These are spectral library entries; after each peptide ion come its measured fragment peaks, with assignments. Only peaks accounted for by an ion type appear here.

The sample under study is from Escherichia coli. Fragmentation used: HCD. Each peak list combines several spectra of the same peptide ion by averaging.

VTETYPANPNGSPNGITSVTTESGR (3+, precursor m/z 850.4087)
175.119	23	y1
183.112	13	b2-H2O
201.124	25	b2
269.124	16	PNG internal
319.172	22	y3
413.202	23	b4-H2O
431.214	14	b4
448.214	16	y4
549.261	27	y5
566.281	13	a5
576.265	25	b5-H2O
594.277	17	b5
650.310	68	y6
749.377	24	y7
836.409	48	y8
937.458	100	y9
1050.533	12	y10
1107.565	31	y11
Conf.: 99%

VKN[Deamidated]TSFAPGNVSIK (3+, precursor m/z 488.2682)
120.081	100	immonium F
129.102	56	y1-H2O
130.086	22	y1-NH3
147.113	36	y1
155.081	9	PG internal
173.129	4	SI-CO internal
187.108	6	VS internal
201.123	9	SI internal
215.139	11	y4-NH3 2+
228.171	5	b2
260.197	4	y2
269.124	18	PGN internal
347.229	10	y3
357.711	13	y7 2+
368.194	9	PGNV internal
455.225	7	PGNVS internal
531.279	4	b5
560.340	4	y5
617.362	22	y6
678.347	11	b6
714.415	50	y7
749.381	5	b7
Conf.: 99%

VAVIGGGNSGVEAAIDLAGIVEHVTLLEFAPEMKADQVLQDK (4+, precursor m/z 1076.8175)
327.206	24	VIGG internal
390.201	17	y3
503.286	18	y4
701.360	46	y12 2+
730.409	24	y6
827.430	31	y7-H2O
845.442	20	y7
916.480	25	y8
1009.524	23	y39 4+
1009.781	21	y39 4+ M+1
1038.543	19	y18 2+
1065.566	24	b23 2+
1131.938	16	y31 3+
1156.604	23	y20 2+
1175.618	18	y10
1183.967	15	y33 3+
1221.130	17	y21 2+
1270.664	45	y22 2+
1308.009	25	y38 3+
1345.699	17	y39 3+
1355.712	41	y24 2+
1401.715	100	y12
1505.290	37	y27 2+
1561.831	29	y28 2+
1597.346	28	y29 2+
1619.818	22	y14
1632.866	28	y30 2+
1697.386	25	y31 2+
1748.864	18	y15
Conf.: 99%